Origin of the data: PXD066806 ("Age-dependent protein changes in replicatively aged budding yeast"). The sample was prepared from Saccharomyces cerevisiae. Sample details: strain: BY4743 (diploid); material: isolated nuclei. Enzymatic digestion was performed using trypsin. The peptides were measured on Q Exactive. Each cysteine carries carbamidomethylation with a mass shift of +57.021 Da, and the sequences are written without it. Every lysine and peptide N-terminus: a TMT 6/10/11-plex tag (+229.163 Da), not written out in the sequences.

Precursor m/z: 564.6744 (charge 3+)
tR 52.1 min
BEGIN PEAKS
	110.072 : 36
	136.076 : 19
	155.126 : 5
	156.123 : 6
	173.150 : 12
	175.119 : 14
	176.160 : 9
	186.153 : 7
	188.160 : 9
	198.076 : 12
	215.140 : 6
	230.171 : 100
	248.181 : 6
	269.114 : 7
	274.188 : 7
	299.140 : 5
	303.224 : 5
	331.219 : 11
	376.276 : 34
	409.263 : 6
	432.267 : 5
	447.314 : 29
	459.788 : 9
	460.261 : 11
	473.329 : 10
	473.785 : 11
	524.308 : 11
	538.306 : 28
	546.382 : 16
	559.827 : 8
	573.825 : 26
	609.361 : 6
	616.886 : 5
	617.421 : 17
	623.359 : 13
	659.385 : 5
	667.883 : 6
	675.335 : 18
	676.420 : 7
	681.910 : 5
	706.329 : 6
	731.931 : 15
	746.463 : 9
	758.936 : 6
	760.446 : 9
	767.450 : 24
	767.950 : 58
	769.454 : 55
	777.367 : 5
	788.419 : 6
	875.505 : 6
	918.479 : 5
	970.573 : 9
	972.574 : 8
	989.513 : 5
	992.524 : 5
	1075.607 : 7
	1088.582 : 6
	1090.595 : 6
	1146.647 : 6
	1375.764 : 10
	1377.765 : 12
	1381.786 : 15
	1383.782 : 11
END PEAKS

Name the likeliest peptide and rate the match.
- TEKEEAVAK, almost certain

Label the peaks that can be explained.
230.171: cleaved tag, 303.224: a1, 331.219: b1, 376.276: y1, 409.263: b3 2+, 432.267: a2, 447.314: y2, 460.261: b2, 473.785: b4 2+, 538.306: b5 2+, 546.382: y3, 573.825: b6 2+, 616.886: y7 2+, 617.421: y4, 623.359: b7 2+, 746.463: y5, 875.505: y6, 1075.607: b5, 1146.647: b6

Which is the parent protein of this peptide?
Large ribosomal subunit protein uL22A (RPL17A, P05740), residues 151 to 159; the same sequence is also encoded elsewhere (other genes: 1).

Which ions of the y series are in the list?
y1, y2, y3, y4, y5, y6 and y7.

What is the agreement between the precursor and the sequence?
The expected m/z is 564.6764, making the error -3.6 ppm.